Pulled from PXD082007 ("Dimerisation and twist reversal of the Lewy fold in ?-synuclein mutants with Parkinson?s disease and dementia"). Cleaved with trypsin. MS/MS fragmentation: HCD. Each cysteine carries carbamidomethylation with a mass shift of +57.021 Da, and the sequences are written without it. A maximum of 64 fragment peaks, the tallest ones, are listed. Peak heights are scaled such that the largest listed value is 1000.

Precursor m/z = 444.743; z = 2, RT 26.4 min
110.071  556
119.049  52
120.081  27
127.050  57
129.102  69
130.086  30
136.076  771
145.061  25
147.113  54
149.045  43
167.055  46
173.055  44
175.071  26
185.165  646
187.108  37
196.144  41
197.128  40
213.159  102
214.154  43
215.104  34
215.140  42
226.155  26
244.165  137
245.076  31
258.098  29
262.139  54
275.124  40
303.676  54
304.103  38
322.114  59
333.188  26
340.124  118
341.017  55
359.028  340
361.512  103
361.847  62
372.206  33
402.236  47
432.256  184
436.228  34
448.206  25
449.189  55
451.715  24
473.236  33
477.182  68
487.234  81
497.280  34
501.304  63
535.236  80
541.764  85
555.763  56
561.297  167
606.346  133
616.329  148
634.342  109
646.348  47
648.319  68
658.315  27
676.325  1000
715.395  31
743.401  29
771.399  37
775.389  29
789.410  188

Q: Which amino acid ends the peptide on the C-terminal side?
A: Lysine, symbol K.

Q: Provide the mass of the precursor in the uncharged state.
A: (m/z − 1.00728) × 2 = 887.471 Da.

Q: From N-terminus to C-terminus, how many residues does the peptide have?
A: Its length is 7 residues.

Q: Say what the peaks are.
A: 147.11 (y1) | 432.26 (y3) | 561.30 (y4) | 676.33 (y5) | 775.39 (y6) | 213.16 (b2) | 129.10 (y1-H2O) | 130.09 (y1-NH3) | 658.32 (y5-H2O) | 185.17 (a2) | 436.23 (prec-NH3++)

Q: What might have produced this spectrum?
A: IVDEREK [probable]

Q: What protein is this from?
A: NADH dehydrogenase (ubiquinone) complex I, assembly factor 6 (NDUFAF6, Q330K2), residues 155 to 161.

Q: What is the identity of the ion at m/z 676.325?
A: Ion y5 is the peak at m/z 676.325: the last 5 residues (DEREK), charge 1+.

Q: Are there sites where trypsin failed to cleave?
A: Uncut after R5; total 1.

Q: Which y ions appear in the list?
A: y1, y3, y4, y5 and y6.